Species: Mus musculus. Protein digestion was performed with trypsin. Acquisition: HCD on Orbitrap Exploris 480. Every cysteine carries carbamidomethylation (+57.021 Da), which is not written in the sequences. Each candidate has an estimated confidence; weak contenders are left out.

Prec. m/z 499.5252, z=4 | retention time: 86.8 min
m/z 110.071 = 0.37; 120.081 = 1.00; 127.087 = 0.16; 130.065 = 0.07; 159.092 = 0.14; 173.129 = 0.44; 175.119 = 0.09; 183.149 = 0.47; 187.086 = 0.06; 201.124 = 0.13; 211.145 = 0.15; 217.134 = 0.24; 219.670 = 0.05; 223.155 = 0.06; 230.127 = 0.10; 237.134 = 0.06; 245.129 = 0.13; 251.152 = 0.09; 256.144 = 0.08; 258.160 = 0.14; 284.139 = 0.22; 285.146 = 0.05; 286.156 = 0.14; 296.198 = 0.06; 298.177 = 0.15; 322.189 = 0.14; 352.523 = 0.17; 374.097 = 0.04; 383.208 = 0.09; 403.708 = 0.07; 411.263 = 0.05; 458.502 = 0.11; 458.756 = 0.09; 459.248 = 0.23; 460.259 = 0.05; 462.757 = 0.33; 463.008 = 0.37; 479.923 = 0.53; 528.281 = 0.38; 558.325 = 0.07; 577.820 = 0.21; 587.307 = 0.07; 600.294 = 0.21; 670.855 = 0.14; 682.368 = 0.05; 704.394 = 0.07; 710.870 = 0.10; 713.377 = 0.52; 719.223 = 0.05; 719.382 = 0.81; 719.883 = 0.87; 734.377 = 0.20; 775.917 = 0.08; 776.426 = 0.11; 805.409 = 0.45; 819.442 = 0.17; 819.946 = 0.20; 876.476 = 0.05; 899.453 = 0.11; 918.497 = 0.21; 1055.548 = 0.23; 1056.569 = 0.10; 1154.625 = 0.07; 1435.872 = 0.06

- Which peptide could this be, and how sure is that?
  FPLSLPWVHLAFQHFR [confident]

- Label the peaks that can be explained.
  Imm-H (110.07), Imm-F (120.08), Imm-W (159.09), int(LS-CO) (173.13), y1 (175.12), int(PL-CO) (183.15), int(LS) (201.12), int(PL) (211.15), a2 (217.13), int(HL-CO) (223.16), y3²⁺ (230.13), int(VH) (237.13), b2 (245.13), int(HL) (251.15), int(PW-CO) (256.14), int(WV-CO) (258.16), int(PW) (284.14), int(WV) (286.16), int(PLS) (298.18), y2 (322.19), y8³⁺ (352.52), int(PWV) (383.21), int(PLSL) (411.26), y3 (459.25), int(LAFQ) (460.26), y15⁴⁺ (462.76), y15⁴⁺ M+1 (463.01), y11³⁺ (479.92), y8²⁺ (528.28), b5 (558.33), y9²⁺ (577.82), y4 (587.31), y10²⁺ (670.86), int(PWVHLA) (704.39), y11-NH3²⁺ (710.87), y11²⁺ (719.38), y11²⁺ M+1 (719.88), y5 (734.38), y12²⁺ (775.92), y12²⁺ M+1 (776.43), y6 (805.41), y13²⁺ (819.44), y13²⁺ M+1 (819.95), y7 (918.50), y8 (1055.55), y9 (1154.63)